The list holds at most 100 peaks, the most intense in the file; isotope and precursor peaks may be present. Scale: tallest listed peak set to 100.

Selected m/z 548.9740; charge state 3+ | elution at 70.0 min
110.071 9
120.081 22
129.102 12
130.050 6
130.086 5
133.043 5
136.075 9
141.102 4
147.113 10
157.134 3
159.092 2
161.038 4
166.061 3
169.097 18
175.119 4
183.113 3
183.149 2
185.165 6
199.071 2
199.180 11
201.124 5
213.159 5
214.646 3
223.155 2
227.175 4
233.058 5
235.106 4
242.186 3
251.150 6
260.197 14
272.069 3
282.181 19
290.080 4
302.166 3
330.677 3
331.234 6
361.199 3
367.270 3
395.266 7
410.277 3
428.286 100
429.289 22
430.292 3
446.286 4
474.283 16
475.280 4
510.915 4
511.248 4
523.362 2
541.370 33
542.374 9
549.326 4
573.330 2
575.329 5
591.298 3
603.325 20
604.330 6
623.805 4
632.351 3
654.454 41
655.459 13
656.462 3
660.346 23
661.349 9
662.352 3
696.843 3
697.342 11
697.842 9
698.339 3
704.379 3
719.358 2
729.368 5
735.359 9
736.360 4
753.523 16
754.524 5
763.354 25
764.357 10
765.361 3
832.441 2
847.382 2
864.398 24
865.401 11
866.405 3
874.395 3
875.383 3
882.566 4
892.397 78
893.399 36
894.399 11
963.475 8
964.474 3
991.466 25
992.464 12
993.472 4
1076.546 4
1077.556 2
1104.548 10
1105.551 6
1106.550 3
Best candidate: RFGLEGCEVLIPALK (99%)
Mods: none; Chemical formula: C75H125N19O20S; Monoisotopic mass: 1643.9069 Da; Precursor mass error: -4.1 ppm; Bond coverage: 12 of 14; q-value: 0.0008
Identified fragments:
| m/z | ion |
|---|---|
| 120.081 | immonium F |
| 129.102 | y1-H2O |
| 130.086 | y1-NH3 |
| 133.043 | GC-CO internal |
| 141.102 | PA-CO internal |
| 147.113 | y1 |
| 161.038 | GC internal |
| 169.097 | PA internal |
| 185.165 | VL-CO internal |
| 199.180 | LI-CO internal |
| 213.159 | VL internal |
| 214.646 | y4^2 |
| 227.175 | LI internal |
| 233.058 | CE internal |
| 242.186 | y2-H2O |
| 260.197 | y2 |
| 272.069 | EGC-H2O internal |
| 282.181 | IPA internal |
| 290.080 | EGC internal |
| 302.166 | b5^2 |
| 330.677 | b6^2 |
| 331.234 | y3 |
| 361.199 | b3 |
| 395.266 | LIPA internal |
| 410.277 | y4-H2O |
| 428.286 | y4 |
| 429.289 | y4 iso1 |
| 430.292 | y4 iso2 |
| 446.286 | a4 |
| 474.283 | b4 |
| 541.370 | y5 |
| 542.374 | y5 iso1 |
| 575.329 | a5 |
| 603.325 | b5 |
| 604.330 | b5 iso1 |
| 632.351 | a6 |
| 654.454 | y6 |
| 655.459 | y6 iso1 |
| 656.462 | y6 iso2 |
| 660.346 | b6 |
| 661.349 | b6 iso1 |
| 662.352 | b6 iso2 |
| 735.359 | a7 |
| 736.360 | a7 iso1 |
| 753.523 | y7 |
| 754.524 | y7 iso1 |
| 763.354 | b7 |
| 764.357 | b7 iso1 |
| 765.361 | b7 iso2 |
| 864.398 | a8 |
| 865.401 | a8 iso1 |
| 866.405 | a8 iso2 |
| 874.395 | b8-H2O |
| 882.566 | y8 |
| 892.397 | b8 |
| 893.399 | b8 iso1 |
| 894.399 | b8 iso2 |
| 963.475 | a9 |
| 964.474 | a9 iso1 |
| 991.466 | b9 |
| 992.464 | b9 iso1 |
| 993.472 | b9 iso2 |
| 1104.548 | b10 |
| 1105.551 | b10 iso1 |
| 1106.550 | b10 iso2 |

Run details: Species listed for the study: Homo sapiens and Mus musculus. Recorded for this sample: strain: C57BL/6; material: cerebellum; genotype: wild type; extract: whole tissue lysate (8 M urea); method: Orbitrap Exploris 480. The protein sample was treated with trypsin for digestion. The spectra were recorded with HCD fragmentation.